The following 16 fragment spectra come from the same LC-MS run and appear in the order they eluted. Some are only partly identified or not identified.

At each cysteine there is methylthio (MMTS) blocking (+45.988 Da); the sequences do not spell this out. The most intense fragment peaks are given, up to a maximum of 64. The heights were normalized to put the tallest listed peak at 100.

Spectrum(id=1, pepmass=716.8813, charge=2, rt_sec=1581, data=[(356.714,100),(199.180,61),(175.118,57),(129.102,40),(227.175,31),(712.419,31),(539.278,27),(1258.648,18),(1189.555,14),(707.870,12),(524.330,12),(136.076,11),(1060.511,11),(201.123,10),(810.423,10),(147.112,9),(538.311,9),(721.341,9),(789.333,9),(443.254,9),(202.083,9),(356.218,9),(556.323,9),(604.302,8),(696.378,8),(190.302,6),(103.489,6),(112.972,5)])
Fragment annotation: 175.118 (y1 +R), 712.419 (y6), 356.714 (y6^2), 539.278 (y9^2 +SYD), 227.175 (b2 +LI), 356.218 (b3 +E), 443.254 (b4 +S), 721.341 (b6 +YD), 1258.648 (b11), 524.330 (y4-NH3), 810.423 (y7-NH3), 1060.511 (y9-NH3), 1189.555 (y10-NH3), 199.180 (a2), 707.870 (p-H2O^2), 136.076 (Y immonium)
Best match: LIESYDGNPIRR 0.90
Source protein: Cathepsin L1-like (LOC103517125, A0A1S3DF42)
Residues: 272-283

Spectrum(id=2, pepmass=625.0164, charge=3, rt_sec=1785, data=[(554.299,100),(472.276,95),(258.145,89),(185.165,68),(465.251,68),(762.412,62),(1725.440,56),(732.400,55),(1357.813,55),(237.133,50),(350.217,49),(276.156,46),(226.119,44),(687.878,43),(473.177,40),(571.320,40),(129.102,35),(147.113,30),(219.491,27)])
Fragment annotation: 147.113 (y1 +K), 276.156 (y2 +E), 472.276 (y4 +PV), 732.400 (y6 +PY), 762.412 (y13^2), 554.299 (y14^3 +H), 350.217 (b3 +LVH), 571.320 (b10^2), 129.102 (y1-H2O), 258.145 (y2-H2O), 185.165 (a2), 226.119 (internal PQ), 237.133 (internal VH)
Best match: LVHVDRPVPQPYPVEK 0.45; else IVHVDRPVPQPYPVEK 0.45
Leucine and isoleucine cannot be told apart here.

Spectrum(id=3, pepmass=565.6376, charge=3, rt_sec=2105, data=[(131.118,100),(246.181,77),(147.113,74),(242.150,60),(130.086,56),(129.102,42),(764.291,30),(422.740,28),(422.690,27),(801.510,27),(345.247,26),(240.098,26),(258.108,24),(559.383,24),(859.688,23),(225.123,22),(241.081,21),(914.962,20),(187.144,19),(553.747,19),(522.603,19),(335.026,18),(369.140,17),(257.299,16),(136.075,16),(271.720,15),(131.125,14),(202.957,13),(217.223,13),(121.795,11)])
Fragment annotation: 147.113 (y1 +K), 246.181 (y2 +V), 345.247 (y3 +V), 559.383 (y5 +TL), 801.510 (y7 +IE), 242.150 (b2 +LQ), 129.102 (y1-H2O), 130.086 (y1-NH3), 225.123 (b2-NH3), 240.098 (internal QE-H2O), 258.108 (internal QE)
Best match: LQEQEEHIETLVVK 0.90
Source protein: Paramyosin, long form (LOC103508718, A0A3Q0IRX6)
Residues: 188-201

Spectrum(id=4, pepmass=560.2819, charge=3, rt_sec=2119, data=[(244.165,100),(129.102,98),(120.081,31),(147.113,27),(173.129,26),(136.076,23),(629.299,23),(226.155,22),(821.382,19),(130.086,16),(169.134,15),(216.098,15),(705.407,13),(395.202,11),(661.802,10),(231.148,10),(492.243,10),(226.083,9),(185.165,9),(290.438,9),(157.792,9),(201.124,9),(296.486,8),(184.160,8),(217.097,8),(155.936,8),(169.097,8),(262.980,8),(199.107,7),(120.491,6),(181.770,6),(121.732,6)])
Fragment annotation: 147.113 (y1 +K), 244.165 (y2 +P), 492.243 (b4), 629.299 (b5 +H), 661.802 (b11^2), 129.102 (y1-H2O), 130.086 (y1-NH3), 226.155 (y2-H2O), 120.081 (F immonium)
Best match: KFSEHVNEM[Oxidation]FGLPK 0.90
Source protein: Uncharacterized protein LOC108252078 (LOC108252078, A0A1S4E8J2)
Residues: 52-65

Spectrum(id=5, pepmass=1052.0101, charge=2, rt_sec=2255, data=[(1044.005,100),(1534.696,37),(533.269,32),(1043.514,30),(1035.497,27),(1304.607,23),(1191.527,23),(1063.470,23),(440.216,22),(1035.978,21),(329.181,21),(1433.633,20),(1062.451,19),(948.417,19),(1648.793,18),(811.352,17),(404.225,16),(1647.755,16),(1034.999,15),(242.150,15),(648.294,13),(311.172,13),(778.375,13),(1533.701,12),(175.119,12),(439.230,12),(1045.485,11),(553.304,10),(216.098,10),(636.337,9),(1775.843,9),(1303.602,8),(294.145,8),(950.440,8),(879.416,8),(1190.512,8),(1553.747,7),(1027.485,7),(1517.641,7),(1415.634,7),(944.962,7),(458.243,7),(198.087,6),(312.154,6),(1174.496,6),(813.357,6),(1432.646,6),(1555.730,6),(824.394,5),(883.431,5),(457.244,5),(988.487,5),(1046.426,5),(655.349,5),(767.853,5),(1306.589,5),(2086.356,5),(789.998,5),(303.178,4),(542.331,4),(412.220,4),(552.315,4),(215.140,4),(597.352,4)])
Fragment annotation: 175.119 (y1 +R), 303.178 (y2 +Q), 404.225 (y3 +T), 533.269 (y4 +E), 648.294 (y5 +D), 811.352 (y6 +Y), 948.417 (y7 +H), 1062.451 (y8 +N), 1190.512 (y9 +Q), 1303.602 (y10 +L), 1432.646 (y11 +E), 1533.701 (y12 +T), 216.098 (b2 +QS), 329.181 (b3 +L), 457.244 (b4 +Q), 1415.634 (y11-NH3), 879.416 (y14-NH3^2), 198.087 (b2-H2O), 311.172 (b3-H2O), 312.154 (b3-NH3), 439.230 (b4-H2O), 440.216 (b4-NH3), 552.315 (b5-H2O), 553.304 (b5-NH3)
Best match: QSLQLTELQNHYDETQR 0.99
Source protein: Paramyosin, short form-like (LOC103517606, A0A1S3DG15)
Residues: 20-36

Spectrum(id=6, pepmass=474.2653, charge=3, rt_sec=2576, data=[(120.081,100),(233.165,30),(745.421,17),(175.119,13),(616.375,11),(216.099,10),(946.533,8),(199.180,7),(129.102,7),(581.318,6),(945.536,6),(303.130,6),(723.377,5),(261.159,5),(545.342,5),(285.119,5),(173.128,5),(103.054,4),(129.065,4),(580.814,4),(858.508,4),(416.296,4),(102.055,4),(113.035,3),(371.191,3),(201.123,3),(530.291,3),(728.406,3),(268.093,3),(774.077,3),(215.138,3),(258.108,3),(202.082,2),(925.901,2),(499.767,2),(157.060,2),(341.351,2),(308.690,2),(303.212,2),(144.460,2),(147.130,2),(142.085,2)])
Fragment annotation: 175.119 (y1 +R), 303.212 (y2 +K), 416.296 (y3 +L), 545.342 (y4 +E), 616.375 (y5 +A), 308.690 (y5^2), 745.421 (y6 +E), 858.508 (y7 +L), 945.536 (y8 +S), 530.291 (y9^2 +N), 580.814 (y10^2 +T), 261.159 (b2 +FL), 233.165 (a2), 173.128 (internal SL-CO), 201.123 (internal SL), 202.082 (internal NS), 215.138 (internal LT), 216.099 (internal TN), 285.119 (internal TNS-H2O), 303.130 (internal TNS), 102.055 (E immonium), 120.081 (F immonium)
Best match: FLTNSLEAELKR 0.99
Source protein: LOW QUALITY PROTEIN: apolipophorins-like (LOC103505251, A0A3Q0IJI9)
Residues: 975-986

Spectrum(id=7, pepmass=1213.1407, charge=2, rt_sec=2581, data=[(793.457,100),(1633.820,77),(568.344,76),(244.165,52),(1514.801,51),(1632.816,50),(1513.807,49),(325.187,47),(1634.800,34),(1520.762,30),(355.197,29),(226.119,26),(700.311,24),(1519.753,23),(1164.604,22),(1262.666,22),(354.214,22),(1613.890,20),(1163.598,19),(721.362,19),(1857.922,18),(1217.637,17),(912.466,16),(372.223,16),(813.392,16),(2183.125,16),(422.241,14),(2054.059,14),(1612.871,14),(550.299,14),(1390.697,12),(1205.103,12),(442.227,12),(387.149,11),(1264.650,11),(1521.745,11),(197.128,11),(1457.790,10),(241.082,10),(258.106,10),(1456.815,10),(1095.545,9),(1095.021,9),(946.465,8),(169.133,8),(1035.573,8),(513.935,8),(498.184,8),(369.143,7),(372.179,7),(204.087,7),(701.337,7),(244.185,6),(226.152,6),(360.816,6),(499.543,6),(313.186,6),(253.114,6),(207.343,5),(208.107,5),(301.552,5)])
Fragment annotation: 244.165 (y2 +PK), 372.223 (y3 +Q), 568.344 (y5 +PV), 793.457 (y7 +PQ), 1035.573 (y9 +EI), 1513.807 (y14), 1612.871 (y15 +V), 313.186 (b3 +ALQ), 442.227 (b4 +E), 700.311 (b6 +EE), 813.392 (b7 +L), 912.466 (b8 +V), 1390.697 (b13), 1519.753 (b14 +E), 1632.816 (b15 +I), 1857.922 (b17 +PQ), 2054.059 (b19 +PV), 226.152 (y2-H2O), 354.214 (y3-H2O), 355.197 (y3-NH3), 169.133 (internal PV-CO), 197.128 (internal PV), 226.119 (internal PQ), 258.106 (internal QE), 325.187 (internal QPV), 387.149 (internal QEE), 422.241 (internal PQPV), 550.299 (internal PQPVQ), 1514.801 (y14 isotope), 1520.762 (b14 isotope), 1633.820 (b15 isotope)
Best match: ALQEEELVGGHVQEIPQPVQPK 0.99
Source protein: PDZ and LIM domain protein 3 isoform X1 (LOC103517780, A0A1S3DG36)
Residues: 318-339

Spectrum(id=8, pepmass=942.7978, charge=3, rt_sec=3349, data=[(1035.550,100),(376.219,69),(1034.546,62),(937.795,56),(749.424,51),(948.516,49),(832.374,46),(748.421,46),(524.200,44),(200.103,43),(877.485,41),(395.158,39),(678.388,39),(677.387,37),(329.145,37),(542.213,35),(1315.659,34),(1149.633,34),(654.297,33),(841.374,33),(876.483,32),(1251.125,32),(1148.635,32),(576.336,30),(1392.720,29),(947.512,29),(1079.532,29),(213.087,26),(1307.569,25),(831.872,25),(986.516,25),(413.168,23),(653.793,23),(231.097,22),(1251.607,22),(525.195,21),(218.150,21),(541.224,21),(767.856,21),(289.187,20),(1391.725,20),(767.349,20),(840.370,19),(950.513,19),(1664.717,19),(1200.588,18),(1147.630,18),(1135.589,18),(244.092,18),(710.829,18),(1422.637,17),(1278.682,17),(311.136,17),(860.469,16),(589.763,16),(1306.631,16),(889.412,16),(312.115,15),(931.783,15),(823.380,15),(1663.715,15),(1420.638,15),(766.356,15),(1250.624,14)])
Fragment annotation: 218.150 (y2 +AK), 289.187 (y3 +A), 376.219 (y4 +S), 576.336 (y6 +SI), 677.387 (y7 +T), 748.421 (y8 +A), 876.483 (y9 +Q), 947.512 (y10 +A), 1034.546 (y11 +S), 1147.630 (y12 +L), 200.103 (b2 +QA), 329.145 (b3 +E), 840.370 (b15^2), 311.136 (b3-H2O), 312.115 (b3-NH3), 413.168 (b4-NH3), 541.224 (b5-H2O), 542.213 (b5-NH3), 767.349 (b14-NH3^2), 831.872 (b15-NH3^2), 767.856 (b14-NH3^2 isotope), 832.374 (b15-NH3^2 isotope)
Best match: QAETELADAHEQLNELSAQATSISAAK 0.90
Source protein: Myosin heavy chain, muscle-like (LOC103512418, A0A3Q0IZQ4)
Residues: 968-994

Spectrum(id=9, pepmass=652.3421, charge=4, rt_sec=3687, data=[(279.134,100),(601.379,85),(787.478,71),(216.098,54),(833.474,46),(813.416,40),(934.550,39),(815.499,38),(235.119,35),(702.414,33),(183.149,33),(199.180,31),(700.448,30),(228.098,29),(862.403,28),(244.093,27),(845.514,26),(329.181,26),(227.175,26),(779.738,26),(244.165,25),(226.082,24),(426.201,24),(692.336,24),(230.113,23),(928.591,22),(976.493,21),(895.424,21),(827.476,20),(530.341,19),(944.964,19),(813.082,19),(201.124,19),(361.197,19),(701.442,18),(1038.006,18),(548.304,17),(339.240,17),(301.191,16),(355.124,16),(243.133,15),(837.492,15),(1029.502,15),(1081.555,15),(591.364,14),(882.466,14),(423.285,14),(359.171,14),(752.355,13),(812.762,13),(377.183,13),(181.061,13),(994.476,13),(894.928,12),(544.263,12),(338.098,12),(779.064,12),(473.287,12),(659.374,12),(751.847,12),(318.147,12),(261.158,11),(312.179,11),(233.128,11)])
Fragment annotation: 530.341 (y4), 601.379 (y5 +A), 301.191 (y5^2), 700.448 (y6 +V), 787.478 (y7 +S), 934.550 (y8 +F), 882.466 (y15^2), 779.064 (y21^3), 812.762 (y22^3 +T), 329.181 (b4), 944.964 (b18-H2O^2), 994.476 (b19-H2O^2), 244.165 (a3), 216.098 (internal GAS), 230.113 (internal TGA)
Best match: AVTGASDQLKSELENEFSVALNRK 0.90
Source protein: Uncharacterized protein LOC103519237 (LOC103519237, A0A1S3DJX7)
Residues: 51-74

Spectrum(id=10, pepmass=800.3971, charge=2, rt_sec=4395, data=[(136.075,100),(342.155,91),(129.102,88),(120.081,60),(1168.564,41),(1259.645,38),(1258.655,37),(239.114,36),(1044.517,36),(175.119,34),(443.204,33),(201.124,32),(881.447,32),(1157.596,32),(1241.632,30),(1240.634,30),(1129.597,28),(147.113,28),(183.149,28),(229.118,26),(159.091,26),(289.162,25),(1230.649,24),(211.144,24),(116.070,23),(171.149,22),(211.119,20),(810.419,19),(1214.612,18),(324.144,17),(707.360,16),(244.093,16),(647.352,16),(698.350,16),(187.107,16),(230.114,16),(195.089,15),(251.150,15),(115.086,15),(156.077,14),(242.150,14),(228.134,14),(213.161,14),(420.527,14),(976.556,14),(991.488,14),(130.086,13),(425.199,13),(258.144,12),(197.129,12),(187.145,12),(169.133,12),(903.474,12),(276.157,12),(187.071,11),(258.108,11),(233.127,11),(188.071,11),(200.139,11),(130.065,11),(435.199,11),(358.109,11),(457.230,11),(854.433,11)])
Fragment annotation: 342.155 (y2 +HW), 443.204 (y3 +T), 435.199 (b3 +YRD), 647.352 (b5 +VL), 810.419 (b6 +Y), 881.447 (b7 +A), 1044.517 (b8 +Y), 1157.596 (b9 +I), 1258.655 (b10 +T), 698.350 (b11^2 +H), 324.144 (y2-H2O), 425.199 (y3-H2O), 1240.634 (b10-H2O), 1241.632 (b10-NH3), 1230.649 (a10), 136.075 (Y immonium), 159.091 (W immonium)
Best match: YRDVLYAYITHW 0.90
Source protein: Flightin-like (LOC113472242, A0A3Q0JH59)
Residues: 122-133

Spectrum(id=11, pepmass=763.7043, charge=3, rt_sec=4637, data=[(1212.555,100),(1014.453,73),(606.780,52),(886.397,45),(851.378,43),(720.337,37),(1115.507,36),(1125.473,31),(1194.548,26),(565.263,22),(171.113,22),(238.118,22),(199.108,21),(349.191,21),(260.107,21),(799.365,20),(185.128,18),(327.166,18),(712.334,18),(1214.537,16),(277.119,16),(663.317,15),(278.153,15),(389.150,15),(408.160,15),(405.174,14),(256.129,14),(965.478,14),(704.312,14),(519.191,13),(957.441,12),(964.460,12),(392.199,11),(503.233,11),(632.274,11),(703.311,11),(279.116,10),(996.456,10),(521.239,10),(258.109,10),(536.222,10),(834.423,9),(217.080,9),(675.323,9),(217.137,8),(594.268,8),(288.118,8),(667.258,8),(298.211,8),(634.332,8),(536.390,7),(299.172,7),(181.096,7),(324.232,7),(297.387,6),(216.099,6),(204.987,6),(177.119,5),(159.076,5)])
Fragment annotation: 278.153 (y2 +MK), 349.191 (y3 +A), 565.263 (y5 +SE), 712.334 (y6 +F), 799.365 (y7 +S), 886.397 (y8 +S), 957.441 (y9 +A), 1014.453 (y10 +G), 1115.507 (y11 +T), 1212.555 (y12 +P), 606.780 (y12^2), 663.317 (y13^2 +L), 185.128 (b2 +LA), 720.337 (b6), 851.378 (b7 +M), 964.460 (b8 +I), 1194.548 (y12-H2O), 703.311 (b6-NH3), 159.076 (internal TG), 171.113 (internal PT-CO), 181.096 (internal PT-H2O), 199.108 (internal PT), 216.099 (internal GAS), 217.080 (internal SE), 238.118 (internal PTG-H2O), 256.129 (internal PTG), 258.109 (internal QE), 260.107 (internal MQ), 277.119 (internal EF), 279.116 (internal FM), 288.118 (internal SEA), 327.166 (internal PTGA), 389.150 (internal MQE), 392.199 (internal FMI), 405.174 (internal QEF), 408.160 (internal EFM), 521.239 (internal EFMI)
Best match: LAMQEFMILPTGASSFSEAMK 0.99
Source protein: Enolase (LOC103518187, A0A3Q0JGQ6)
Residues: 178-198

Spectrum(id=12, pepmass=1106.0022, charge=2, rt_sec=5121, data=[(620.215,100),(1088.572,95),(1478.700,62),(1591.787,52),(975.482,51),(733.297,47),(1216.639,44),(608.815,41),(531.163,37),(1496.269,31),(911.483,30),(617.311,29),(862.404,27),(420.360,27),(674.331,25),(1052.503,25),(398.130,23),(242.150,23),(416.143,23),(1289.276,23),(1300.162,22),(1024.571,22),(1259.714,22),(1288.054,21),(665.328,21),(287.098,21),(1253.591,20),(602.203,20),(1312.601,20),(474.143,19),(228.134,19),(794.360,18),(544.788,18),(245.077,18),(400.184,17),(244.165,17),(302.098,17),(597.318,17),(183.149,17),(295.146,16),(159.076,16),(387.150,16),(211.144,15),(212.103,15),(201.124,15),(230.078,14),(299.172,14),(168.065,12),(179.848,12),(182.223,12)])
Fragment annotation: 620.215 (y7), 733.297 (y8 +I), 862.404 (b8), 975.482 (b9 +L), 1088.572 (b10 +I), 544.788 (b10^2), 1216.639 (b11 +Q), 608.815 (b11^2), 674.331 (b12^2 +M), 1478.700 (b13 +M), 1591.787 (b14 +I), 602.203 (y7-H2O), 911.483 (b9-CH4SO), 1024.571 (b10-CH4SO), 665.328 (b12-H2O^2), 228.134 (internal IGG), 230.078 (internal GGD), 242.150 (internal IQ), 245.077 (internal DE), 287.098 (internal GGGD), 302.098 (internal GDE)
Best match: KGM[Oxidation]IDTEALIQMMIGGGDEDA 0.90
Source protein: Myosin regulatory light chain 2 (LOC103515034, A0A3Q0J580)
Residues: 111-131

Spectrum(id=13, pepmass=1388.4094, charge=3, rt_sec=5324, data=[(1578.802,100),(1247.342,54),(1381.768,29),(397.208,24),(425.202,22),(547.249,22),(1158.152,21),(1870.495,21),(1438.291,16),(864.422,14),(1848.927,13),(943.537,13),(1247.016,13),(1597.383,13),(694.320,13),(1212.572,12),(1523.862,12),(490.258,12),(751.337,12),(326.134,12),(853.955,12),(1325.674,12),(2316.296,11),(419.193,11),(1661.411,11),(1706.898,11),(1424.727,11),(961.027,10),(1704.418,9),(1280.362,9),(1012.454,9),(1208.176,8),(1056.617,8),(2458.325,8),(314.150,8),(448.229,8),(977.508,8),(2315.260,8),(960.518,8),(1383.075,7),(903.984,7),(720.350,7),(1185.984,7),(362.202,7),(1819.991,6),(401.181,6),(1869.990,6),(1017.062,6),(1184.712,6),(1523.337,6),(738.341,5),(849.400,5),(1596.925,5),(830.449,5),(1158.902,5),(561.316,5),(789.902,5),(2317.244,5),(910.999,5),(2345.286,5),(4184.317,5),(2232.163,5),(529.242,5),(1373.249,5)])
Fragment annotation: 362.202 (y3 +SQK), 490.258 (y5 +GA), 720.350 (y7 +TE), 849.400 (y8 +E), 1012.454 (y9 +Y), 1212.572 (y11 +TV), 1325.674 (y12 +I), 1424.727 (y13 +V), 1578.802 (y15 +PG), 789.902 (y15^2), 1706.898 (y16 +K), 853.955 (y16^2), 1819.991 (y17 +L), 2315.260 (y22), 1158.152 (y22^2), 1381.768 (y26^2), 1438.291 (y27^2 +L), 1523.337 (y29^2 +GI), 1704.418 (y33^2), 1869.990 (y36^2 +PSF), 326.134 (b3 +[Gln->pyro-Glu]-QVD), 425.202 (b4 +V), 1848.927 (b18), 1373.249 (y26-NH3^2), 738.341 (b7-H2O), 397.208 (a4), 419.193 (internal PSFS), 448.229 (internal PNHV), 547.249 (internal PSFSGA), 1870.495 (y36^2 isotope)
Best match: [Gln->pyro-Glu]-QVDVPSFSGAFGILPNHVPTLAILKPGVITVYETEGASQK 0.90
Source protein: ATP synthase F(1) complex subunit delta, mitochondrial (LOC103511460, A0A3Q0J2R9)
Residues: 93-132

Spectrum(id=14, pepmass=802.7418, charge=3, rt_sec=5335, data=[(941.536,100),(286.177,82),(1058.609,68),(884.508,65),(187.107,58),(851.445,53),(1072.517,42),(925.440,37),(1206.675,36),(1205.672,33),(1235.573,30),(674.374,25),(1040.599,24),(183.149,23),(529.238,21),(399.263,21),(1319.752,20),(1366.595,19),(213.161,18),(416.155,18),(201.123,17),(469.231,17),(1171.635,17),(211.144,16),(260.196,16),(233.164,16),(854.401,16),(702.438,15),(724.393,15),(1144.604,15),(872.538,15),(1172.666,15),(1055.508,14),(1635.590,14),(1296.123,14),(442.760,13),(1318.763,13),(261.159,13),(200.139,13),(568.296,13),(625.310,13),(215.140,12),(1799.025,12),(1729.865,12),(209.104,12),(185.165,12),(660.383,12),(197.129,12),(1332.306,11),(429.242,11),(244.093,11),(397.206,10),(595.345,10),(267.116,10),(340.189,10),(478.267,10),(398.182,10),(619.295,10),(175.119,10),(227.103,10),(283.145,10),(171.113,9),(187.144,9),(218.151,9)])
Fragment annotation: 218.151 (y2 +AK), 674.374 (y6), 884.508 (y8 +PI), 442.760 (y8^2), 941.536 (y9 +G), 1040.599 (y10 +V), 1171.635 (y11 +M), 416.155 (b3 +YDH), 529.238 (b4 +L), 854.401 (b7 +PEV), 925.440 (b8 +A), 1072.517 (b9 +F), 1235.573 (b10 +Y), 1366.595 (b11 +M), 200.139 (y2-H2O), 201.123 (y2-NH3), 399.263 (y4-NH3), 340.189 (internal LPE), 397.206 (internal PEVA), 469.231 (internal PIEE), 568.296 (internal PIEEV)
Best match: YDHLPEVAFYMVGPIEEVVAK 0.99
Source protein: ATP synthase subunit beta (LOC103512041, A0A3Q0J398)
Residues: 268-288

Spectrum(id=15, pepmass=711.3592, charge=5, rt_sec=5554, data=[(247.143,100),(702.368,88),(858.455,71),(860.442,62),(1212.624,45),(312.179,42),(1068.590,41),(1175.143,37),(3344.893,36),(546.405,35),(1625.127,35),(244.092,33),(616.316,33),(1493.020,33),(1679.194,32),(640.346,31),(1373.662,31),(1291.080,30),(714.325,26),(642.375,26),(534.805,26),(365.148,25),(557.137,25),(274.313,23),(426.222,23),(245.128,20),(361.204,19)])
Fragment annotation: 312.179 (y2 +HR), 426.222 (y3 +N), 702.368 (y5 +YL), 858.455 (y7 +GV), 1068.590 (y9 +PI), 534.805 (y9^2), 1212.624 (y11 +SG), 247.143 (b2 +VF), 244.092 (internal QD)
Best match: VFVQDTWVTSGVDHMM[Oxidation]HLLQSGPIGVYLNHR 0.30; else VFVQDTWVTSGVDHM[Oxidation]MHLLQSGPIGVYLNHR 0.30; else another sequence or form 0.40
The doubt is over which residue is modified.

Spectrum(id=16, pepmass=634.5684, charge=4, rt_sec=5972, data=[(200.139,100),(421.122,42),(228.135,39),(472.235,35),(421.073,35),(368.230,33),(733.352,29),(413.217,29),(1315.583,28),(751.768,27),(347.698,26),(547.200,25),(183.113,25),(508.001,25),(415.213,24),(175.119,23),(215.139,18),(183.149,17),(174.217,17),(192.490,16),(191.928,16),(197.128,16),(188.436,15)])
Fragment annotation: 415.213 (y3 +HMK), 472.235 (y4 +G), 228.135 (b2 +NI), 413.217 (b4 +AN), 733.352 (y13-H2O^2), 200.139 (a2)
Best match: NIANPIAMLNASVDM[Oxidation]LEHLGHMK 0.35; else NIANPIAM[Oxidation]LNASVDMLEHLGHMK 0.25; else another sequence or form 0.40
The doubt is over which residue is modified.

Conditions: Sample: Diaphorina citri. The study compares protein profiles of blue and non-blue (gray and yellow) color morphs of the Asian citrus psyllid, which differ in flight capacity and in how efficiently they transmit the Huanglongbing-associated bacterium. It also asks how infection with that bacterium changes the abundance of immunity-related proteins in each morph. Whole psyllids cryoground, TCA/acetone precipitation, urea/TEAB resuspension, DTT reduction, MMTS alkylation, trypsin digestion, MCX SPE cleanup; LC-MS/MS on a Q Exactive. Proteolysis was carried out with trypsin. For these measurements the instrument was Q Exactive.